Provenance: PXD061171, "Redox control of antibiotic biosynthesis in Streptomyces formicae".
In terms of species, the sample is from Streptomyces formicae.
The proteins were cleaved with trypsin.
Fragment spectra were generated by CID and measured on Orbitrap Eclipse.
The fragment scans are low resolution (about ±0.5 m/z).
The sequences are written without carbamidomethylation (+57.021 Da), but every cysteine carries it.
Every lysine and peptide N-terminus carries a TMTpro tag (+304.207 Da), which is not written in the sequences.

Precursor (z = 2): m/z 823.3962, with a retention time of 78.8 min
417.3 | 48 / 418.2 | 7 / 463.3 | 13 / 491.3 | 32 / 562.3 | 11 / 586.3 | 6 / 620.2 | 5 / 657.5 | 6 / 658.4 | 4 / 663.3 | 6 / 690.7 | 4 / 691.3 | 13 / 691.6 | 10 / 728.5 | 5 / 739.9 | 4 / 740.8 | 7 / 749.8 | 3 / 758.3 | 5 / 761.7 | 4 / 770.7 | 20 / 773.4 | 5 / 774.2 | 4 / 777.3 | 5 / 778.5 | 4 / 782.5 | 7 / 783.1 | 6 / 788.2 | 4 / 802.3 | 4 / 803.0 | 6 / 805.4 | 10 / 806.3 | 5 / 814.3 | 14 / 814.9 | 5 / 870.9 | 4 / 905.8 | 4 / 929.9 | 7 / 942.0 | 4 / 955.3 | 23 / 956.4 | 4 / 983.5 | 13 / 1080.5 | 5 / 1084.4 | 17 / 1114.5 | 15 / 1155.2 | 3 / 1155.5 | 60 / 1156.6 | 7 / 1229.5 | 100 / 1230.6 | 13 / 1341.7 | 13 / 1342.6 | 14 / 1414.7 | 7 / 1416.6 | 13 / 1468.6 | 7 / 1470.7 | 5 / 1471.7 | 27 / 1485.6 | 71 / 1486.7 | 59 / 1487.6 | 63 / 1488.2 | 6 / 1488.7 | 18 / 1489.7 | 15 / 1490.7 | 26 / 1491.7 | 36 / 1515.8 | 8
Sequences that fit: {"WAEEYMDLER": 0.99}
Modifications: only the fixed ones; Formula: C67[13C]7H109N15[15N]2O23S; Precursor mass error: -0.0 ppm; Matched intensity: 46%; Cleavages seen: 8 of 9; Order not fixed by the main ion series: E4-Y5
Assigned peaks: y3 at 417.3; y3 isotope at 418.2; a1 at 463.3; b1 at 491.3; b2 at 562.3; b3 at 691.3; b4-H2O at 802.3; precursor-H2O 2+ at 814.3; y7 at 955.3; y7 isotope at 956.4; b5 at 983.5; y8 at 1084.4; b6 at 1114.5; y9 at 1155.5; y9 isotope at 1156.6; b7 at 1229.5; b7 isotope at 1230.6; b8 at 1342.6; b9 at 1471.7